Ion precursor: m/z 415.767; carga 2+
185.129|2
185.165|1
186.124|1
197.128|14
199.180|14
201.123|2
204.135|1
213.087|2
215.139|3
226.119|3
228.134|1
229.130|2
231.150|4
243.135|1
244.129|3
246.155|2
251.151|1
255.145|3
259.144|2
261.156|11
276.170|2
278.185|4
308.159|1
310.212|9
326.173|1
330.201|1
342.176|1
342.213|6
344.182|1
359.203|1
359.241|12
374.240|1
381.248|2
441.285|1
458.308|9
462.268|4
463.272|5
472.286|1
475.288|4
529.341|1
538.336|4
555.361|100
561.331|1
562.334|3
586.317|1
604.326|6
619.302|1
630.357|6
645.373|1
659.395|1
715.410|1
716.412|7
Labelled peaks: 246.155 is y2 | 359.241 is y3 | 458.308 is y4 | 555.361 is y5 | 278.185 is y5^2 | 276.170 is b2 | 472.286 is b4 | 229.130 is y2-17 | 342.213 is y3-17 | 441.285 is y4-17 | 538.336 is y5-17 | 259.144 is b2-17 | 228.134 is b4-17^2 | 185.129 is int(LA) | 197.128 is int(PV) | 310.212 is int(PVL) | 381.248 is int(PVLA)
Possible sequences: {"FKPVLAR": "high, 98%"}
Mods: none
Chemical formula: C40H67N11O8
Calculated mass: 829.5174 Da
Backbone bonds with an ion: 4 of 6
Neutral mass: 829.519 Da

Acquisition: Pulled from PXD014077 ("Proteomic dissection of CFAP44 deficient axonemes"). Taxon: Leishmania mexicana MHOM/GT/2001/U1103. Promastigotes extracted with 1% octylglucoside, then 1M NaCl; flagellar skeletons purified by sucrose gradient centrifugation; FASP tryptic digestion; LC-MS/MS on Q Exactive; label-free quantitation (SINQ). Sample details: strain: MHOM/GT/2001/U1103 Cas9 T7; material: flagellar skeletons (axonemes) of promastigotes; genotype: parental (Cas9 T7); extract: detergent- and salt-insoluble flagellar skeleton fraction. The digesting enzyme was trypsin. Setup: Q Exactive, HCD.